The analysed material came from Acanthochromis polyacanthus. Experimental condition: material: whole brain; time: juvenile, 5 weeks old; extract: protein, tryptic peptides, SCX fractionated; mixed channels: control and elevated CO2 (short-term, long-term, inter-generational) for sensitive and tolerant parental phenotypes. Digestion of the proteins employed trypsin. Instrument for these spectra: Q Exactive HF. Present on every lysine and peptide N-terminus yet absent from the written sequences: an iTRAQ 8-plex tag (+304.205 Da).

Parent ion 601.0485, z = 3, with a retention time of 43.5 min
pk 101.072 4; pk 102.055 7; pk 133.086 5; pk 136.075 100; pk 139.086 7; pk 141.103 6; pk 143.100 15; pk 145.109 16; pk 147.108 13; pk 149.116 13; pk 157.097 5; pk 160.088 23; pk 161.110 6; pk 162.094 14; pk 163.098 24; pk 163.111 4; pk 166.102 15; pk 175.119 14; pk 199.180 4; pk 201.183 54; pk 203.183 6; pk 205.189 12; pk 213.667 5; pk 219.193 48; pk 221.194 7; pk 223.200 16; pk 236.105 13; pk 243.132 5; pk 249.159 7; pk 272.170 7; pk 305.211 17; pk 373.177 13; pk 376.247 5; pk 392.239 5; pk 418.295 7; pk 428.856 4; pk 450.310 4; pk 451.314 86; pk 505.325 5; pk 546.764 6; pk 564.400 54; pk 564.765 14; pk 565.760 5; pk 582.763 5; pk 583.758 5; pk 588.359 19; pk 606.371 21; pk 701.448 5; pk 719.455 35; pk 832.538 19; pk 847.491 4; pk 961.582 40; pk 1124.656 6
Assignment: SLTLLEYLLK
Confidence: 99%
Not ruled out: -
Mods: only the fixed ones | Elemental formula: C71[13C]14H145N17[15N]2O22 | Precursor error: +0.8 ppm | Intensity explained: 49% | Source protein: Epsin 1b (A0A3Q1GPI0) | Species: Acanthochromis polyacanthus | Order not fixed by the main ion series: Y7-L8
Fragment annotation: imm E 102.055, imm Y 136.075, internal LE 243.132, whole tag 305.211, b1 392.239, y1 451.314, b2 505.325, y2 564.400, b3-H2O 588.359, b3 606.371, b4-H2O 701.448, b4 719.455, b5 832.538, b6 961.582